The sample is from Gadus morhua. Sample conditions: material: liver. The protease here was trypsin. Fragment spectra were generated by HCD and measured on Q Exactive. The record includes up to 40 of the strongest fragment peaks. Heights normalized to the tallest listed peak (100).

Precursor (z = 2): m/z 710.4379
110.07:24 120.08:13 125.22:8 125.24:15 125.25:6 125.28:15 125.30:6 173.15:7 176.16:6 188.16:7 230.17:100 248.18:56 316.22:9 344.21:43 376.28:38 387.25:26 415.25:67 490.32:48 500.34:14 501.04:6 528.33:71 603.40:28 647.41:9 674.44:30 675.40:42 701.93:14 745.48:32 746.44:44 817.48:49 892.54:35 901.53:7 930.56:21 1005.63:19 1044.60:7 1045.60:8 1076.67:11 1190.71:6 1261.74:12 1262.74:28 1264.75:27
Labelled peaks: y1+ +K[TMT6plex] = 376.28; y2+ +N = 490.32; y3+ +I = 603.40; y4+ +A = 674.44; y5+ +A = 745.48; y6+ +F = 892.54; y7+ +L = 1005.63; y8+ +A = 1076.67; b1+ +[TMT6plex]-N = 344.21; b2+ +A = 415.25; b3+ +L = 528.33; b4+ +F = 675.40; b5+ +A = 746.44; b6+ +A = 817.48; b7+ +I = 930.56; b8+ +N = 1044.60; a1+ = 316.22; a2+ = 387.25; a3+ = 500.34; a4+ = 647.41; prec-NH3++ = 701.93; F immonium = 120.08; intact tag = 230.17
Assignment: [TMT6plex]-NALFAAINK[TMT6plex] [high]
PTMs: a TMT 6/10/11-plex tag on the N-terminus and a TMT 6/10/11-plex tag on K9 | Formula: C60[13C]8H112N14[15N]2O16 | Calculated mass: 1418.8651 Da | Precursor error: -2.7 ppm | Protein's organism: Gadus morhua | Neutral mass: 1418.861 Da | Order not fixed by the main ion series: none